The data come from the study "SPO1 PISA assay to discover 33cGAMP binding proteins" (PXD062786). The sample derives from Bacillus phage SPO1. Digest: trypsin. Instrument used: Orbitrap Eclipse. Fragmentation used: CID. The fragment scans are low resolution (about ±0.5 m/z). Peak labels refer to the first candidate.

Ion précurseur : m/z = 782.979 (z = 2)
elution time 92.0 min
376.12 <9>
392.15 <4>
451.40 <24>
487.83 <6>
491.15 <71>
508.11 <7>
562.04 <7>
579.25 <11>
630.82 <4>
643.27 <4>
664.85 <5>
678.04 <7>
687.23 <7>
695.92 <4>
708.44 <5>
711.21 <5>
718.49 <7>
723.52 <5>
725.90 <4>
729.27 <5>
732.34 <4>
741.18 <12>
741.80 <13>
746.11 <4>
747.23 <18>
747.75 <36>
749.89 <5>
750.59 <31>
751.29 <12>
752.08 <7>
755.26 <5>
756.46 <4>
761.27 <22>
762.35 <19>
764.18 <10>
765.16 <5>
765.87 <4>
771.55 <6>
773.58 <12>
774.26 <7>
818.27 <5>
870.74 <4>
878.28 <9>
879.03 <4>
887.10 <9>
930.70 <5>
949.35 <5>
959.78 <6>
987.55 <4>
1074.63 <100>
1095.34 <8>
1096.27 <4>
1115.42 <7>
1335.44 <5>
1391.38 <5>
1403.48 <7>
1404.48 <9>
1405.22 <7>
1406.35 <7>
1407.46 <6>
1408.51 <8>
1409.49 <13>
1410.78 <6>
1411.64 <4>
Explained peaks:
y1+ +K[TMTpro]	451.40
y2+ +Q	579.25
y5+ +TVV	878.28
y7+ +PV	1074.63
b1+ +[TMTpro]-A	376.12
b2+ +D	491.15
b4+ +PV	687.23
b6+ +TV	887.10
precursor-H2O++	773.58
Assignment: [TMTpro]-ADPVTVVQK[TMTpro], 98%
PTMs: a TMTpro tag on the N-terminus and a TMTpro tag on K9
Chemical formula: C58[13C]14H123N13[15N]4O20
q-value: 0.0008
Residues whose order the peaks leave open: P3-V4, T5-V6